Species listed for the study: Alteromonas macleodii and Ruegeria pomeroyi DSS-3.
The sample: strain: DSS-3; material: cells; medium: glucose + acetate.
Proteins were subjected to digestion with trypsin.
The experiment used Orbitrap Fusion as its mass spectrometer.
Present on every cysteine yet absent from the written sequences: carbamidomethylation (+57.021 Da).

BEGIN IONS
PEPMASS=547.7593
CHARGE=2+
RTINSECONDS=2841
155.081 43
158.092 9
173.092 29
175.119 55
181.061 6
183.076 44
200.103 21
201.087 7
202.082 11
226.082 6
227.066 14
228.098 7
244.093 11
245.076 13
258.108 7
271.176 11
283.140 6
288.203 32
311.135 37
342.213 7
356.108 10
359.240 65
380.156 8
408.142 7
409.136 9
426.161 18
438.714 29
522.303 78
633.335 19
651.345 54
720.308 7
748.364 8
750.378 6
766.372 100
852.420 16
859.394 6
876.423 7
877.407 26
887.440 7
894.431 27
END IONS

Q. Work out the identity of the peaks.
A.
175.119	y1
288.203	y2
359.240	y3
522.303	y4
651.345	y5
766.372	y6
894.431	y7
201.087	b2
158.092	y1-NH3
271.176	y2-NH3
342.213	y3-NH3
633.335	y5-H2O
748.364	y6-H2O
876.423	y7-H2O
877.407	y7-NH3
438.714	y7-H2O++
183.076	b2-H2O
311.135	b3-H2O
426.161	b4-H2O
173.092	a2
200.103	internal AQ
227.066	internal DE-H2O
244.093	internal QD
245.076	internal DE
408.142	internal DEY

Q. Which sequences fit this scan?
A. EAQDEYALR, very high

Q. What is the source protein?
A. Acetyl-CoA C-acetyltransferase (SPO3408, Q5LN04, Ruegeria pomeroyi), residues 172 to 180.

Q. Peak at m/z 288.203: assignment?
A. What appears at m/z 288.203 is y2, namely the last 2 residues (LR), charge 1+.

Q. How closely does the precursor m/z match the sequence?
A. The m/z should be 547.7593 in theory, so the error is 0.0 ppm.